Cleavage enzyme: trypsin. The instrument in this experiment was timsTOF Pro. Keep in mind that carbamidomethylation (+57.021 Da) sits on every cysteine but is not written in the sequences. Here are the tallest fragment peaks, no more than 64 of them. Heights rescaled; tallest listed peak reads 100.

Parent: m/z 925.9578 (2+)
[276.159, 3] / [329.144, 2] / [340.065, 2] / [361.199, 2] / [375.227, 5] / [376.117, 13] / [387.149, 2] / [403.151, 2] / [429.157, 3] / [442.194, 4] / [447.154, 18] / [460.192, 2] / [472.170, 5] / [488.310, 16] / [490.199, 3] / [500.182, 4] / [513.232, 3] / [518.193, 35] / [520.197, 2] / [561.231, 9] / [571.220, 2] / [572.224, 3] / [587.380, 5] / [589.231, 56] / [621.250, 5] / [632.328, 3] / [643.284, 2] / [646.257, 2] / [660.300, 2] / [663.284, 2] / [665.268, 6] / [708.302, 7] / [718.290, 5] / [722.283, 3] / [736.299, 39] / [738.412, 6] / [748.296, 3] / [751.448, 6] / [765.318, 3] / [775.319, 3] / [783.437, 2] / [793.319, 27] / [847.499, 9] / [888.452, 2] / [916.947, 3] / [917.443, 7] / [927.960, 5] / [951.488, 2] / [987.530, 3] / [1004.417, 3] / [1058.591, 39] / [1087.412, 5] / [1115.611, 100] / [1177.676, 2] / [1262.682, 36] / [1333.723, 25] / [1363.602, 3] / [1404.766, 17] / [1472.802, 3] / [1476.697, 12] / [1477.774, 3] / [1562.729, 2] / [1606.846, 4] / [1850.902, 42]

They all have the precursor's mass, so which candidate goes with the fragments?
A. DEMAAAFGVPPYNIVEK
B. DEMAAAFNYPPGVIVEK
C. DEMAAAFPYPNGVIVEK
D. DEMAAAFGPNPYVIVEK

D, sequence DEMAAAFGPNPYVIVEK.

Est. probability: 99%
Assigned peaks:
m/z 276.159: y2
m/z 375.227: y3
m/z 376.117: b3
m/z 447.154: b4
m/z 488.310: y4
m/z 490.199: a5
m/z 500.182: b5-H2O
m/z 518.193: b5
m/z 571.220: b6-H2O
m/z 587.380: y5
m/z 589.231: b6
m/z 708.302: a7
m/z 718.290: b7-H2O
m/z 736.299: b7
m/z 738.412: y14 2+
m/z 775.319: b8-H2O
m/z 793.319: b8
m/z 847.499: y7
m/z 916.947: p-H2O 2+
m/z 917.443: p-NH3 2+
m/z 1004.417: b10
m/z 1058.591: y9
m/z 1115.611: y10
m/z 1262.682: y11
m/z 1333.723: y12
m/z 1363.602: b13
m/z 1404.766: y13
m/z 1476.697: b14
m/z 1606.846: y15
m/z 1850.902: p